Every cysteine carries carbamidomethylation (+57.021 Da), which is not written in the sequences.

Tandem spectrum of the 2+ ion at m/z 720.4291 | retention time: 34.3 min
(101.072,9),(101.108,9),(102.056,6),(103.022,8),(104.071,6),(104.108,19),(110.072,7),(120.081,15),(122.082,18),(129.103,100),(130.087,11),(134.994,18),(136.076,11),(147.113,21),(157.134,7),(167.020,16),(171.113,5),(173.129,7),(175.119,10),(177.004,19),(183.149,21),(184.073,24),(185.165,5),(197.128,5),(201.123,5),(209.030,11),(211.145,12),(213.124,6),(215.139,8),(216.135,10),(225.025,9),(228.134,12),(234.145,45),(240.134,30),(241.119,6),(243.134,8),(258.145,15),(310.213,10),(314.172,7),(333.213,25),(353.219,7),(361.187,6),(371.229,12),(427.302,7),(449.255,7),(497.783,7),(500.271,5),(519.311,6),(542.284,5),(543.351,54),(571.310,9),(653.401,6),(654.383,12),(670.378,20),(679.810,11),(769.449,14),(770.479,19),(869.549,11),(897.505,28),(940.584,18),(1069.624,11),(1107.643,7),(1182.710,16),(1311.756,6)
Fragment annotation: 147.11 y1 +K; 234.15 y2 +S; 333.21 y3 +V; 543.35 y5 +PI; 770.48 y7 +VQ; 869.55 y8 +V; 940.58 y9 +A; 1069.62 y10 +E; 1182.71 y11 +L; 1311.76 y12 +E; 258.15 b2 +KE; 371.23 b3 +L; 500.27 b4 +E; 571.31 b5 +A; 670.38 b6 +V; 769.45 b7 +V; 897.51 b8 +Q; 449.26 b8++; 497.78 b9++ +P; 1107.64 b10 +I; 129.10 y1-H2O; 130.09 y1-NH3; 216.14 y2-H2O; 653.40 y6-H2O; 654.38 y6-NH3; 240.13 b2-H2O; 241.12 b2-NH3; 353.22 b3-H2O; 101.11 a1; 171.11 internal-AV; 183.15 internal-PI-CO; 211.15 internal-PI; 215.14 internal-EL-CO; 228.13 internal-VQ; 243.13 internal-EL; 310.21 internal-PIV; 314.17 internal-LEA; 101.07 imm(Q); 102.06 imm(E)
Peptide: KELEAVVQPIVSK, probability 0.99
PTMs: none | Error: +2.9 ppm | Cleavages seen: 12 of 12 | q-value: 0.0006 | Observed mass: 1438.844 Da | Stretches of unproven order: none

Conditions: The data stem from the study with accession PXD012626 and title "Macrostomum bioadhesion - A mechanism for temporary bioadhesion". The sample was prepared from Macrostomum lignano. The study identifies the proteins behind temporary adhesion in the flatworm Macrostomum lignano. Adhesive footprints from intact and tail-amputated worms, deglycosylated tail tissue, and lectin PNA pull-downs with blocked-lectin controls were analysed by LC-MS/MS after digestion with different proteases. Sample details: strain: DV1. Protein cleavage by trypsin. Instrument: Q Exactive, HCD.